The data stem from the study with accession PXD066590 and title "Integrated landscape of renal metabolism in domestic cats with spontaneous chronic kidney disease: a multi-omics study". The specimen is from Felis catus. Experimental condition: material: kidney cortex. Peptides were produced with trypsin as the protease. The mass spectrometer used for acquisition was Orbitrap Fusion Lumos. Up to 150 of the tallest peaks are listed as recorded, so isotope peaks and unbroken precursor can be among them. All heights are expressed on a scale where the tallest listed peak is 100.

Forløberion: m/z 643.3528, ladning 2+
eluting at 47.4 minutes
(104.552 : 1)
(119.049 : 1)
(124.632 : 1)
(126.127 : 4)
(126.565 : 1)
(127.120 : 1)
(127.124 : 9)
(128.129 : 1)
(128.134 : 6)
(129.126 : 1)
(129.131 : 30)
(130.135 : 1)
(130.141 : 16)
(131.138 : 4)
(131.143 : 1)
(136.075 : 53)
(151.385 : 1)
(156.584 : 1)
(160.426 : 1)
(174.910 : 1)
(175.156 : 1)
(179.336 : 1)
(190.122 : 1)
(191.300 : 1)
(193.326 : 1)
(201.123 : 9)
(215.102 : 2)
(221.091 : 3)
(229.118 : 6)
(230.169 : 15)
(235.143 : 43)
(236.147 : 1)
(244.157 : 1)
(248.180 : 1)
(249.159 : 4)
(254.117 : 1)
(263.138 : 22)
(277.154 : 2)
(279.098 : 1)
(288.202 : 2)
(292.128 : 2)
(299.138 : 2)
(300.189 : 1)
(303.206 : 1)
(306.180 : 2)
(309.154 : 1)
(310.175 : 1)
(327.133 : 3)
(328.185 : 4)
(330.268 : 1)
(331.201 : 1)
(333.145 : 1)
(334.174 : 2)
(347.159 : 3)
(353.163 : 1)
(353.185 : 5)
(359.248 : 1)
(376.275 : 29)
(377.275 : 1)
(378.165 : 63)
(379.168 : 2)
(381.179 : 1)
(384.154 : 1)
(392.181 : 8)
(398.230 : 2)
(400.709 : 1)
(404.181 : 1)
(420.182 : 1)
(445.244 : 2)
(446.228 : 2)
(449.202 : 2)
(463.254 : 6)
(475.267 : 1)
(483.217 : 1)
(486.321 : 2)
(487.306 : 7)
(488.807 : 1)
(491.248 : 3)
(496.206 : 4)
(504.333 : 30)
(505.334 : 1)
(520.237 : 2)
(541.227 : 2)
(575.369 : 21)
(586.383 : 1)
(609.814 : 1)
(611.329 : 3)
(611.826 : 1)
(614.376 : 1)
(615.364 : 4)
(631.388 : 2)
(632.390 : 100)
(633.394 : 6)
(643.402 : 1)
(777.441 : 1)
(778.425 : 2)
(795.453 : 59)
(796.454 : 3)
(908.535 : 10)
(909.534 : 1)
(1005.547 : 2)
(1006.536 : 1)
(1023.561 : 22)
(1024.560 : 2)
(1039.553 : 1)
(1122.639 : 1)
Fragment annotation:
y4	632.390
b3	378.165
y5	795.453
Imm-Y	136.075
a2	235.143
y2	504.333
reporter	129.131
y1	376.275
b2	263.138
y7	1023.561
y3	575.369
reporter	130.141
cleaved tag	230.169
y6	908.535
reporter	127.124
int DL-CO	201.123
int DLY	392.181
y2-NH3	487.306
a4	463.254
reporter	128.134
int DL	229.118
y4 isotope	633.394
reporter	126.127
int VDL	328.185
reporter	131.138
int LY-CO	249.159
y4-NH3	615.364
y5 isotope	796.454
int YG	221.091
b4	491.248
b3 isotope	379.168
int LY	277.154
y7-H2O	1005.547
int DLYG	449.202
int VD	215.102
y2-H2O	486.321
y7 isotope	1024.560
y5++	398.230
int YGA	292.128
y5-NH3	778.425
int LYG	334.174
reporter	129.126
reporter	130.135
y6 isotope	909.534
y1 isotope	377.275
a2 isotope	236.147
y8	1122.639
y2 isotope	505.334
y4-H2O	614.376
y1-NH3	359.248
y7-NH3	1006.536
reporter	127.120
reporter	128.129
reporter	131.143
Potential peptides:
- YVDLYGAQK(tmt): 99%
Mods: a TMT 6/10/11-plex tag on K9; Molecular formula: C57[13C]4H93N12[15N]O17; Calculated mass: 1284.6917 Da; Bond coverage: 8 of 8; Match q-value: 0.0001; Protein: enoyl-CoA hydratase (HADHA, A0ABI7XMS2); Protein positions: 748-756; Species: Felis catus; Observed mass: 1284.691 Da; Order not shown by the fragments: none